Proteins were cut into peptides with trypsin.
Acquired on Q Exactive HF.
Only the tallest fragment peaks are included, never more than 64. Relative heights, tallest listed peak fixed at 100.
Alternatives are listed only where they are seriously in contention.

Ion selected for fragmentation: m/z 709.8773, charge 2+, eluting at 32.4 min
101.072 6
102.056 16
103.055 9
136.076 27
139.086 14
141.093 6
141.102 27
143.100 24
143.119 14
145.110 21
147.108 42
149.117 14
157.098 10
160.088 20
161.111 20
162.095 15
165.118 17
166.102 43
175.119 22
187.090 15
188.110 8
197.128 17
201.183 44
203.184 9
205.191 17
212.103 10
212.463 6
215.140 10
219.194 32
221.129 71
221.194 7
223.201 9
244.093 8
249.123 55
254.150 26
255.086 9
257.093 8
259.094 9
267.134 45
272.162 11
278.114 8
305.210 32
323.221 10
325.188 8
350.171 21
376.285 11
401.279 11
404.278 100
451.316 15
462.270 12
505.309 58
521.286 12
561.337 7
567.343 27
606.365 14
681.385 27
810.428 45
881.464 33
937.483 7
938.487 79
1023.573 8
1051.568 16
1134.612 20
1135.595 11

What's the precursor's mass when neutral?
1417.740 Da, calculated as (m/z − 1.00728) × 2.

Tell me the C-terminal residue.
Threonine, symbol T.

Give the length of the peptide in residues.
10 residues in total.

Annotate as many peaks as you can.
267.134: y2
404.278: b1
567.343: b2
681.385: b3
810.428: b4
881.464: b5
938.487: b6
1051.568: b7
102.056: y1-18
249.123: y2-18
350.171: y3-18
1134.612: b8-18
1135.595: b8-17
376.285: a1
1023.573: a7
254.150: internal-GLT-18
272.162: internal-GLT
136.076: Imm-Y
305.210: intact tag

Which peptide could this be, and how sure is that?
* (+304.21)-VYNEAGLTFT [very strong, 99%]

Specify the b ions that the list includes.
b1, b2, b3, b4, b5, b6 and b7.

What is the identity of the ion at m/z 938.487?
The m/z 938.487 peak is b6, meaning the first 6 residues (VYNEAG), charge 1+.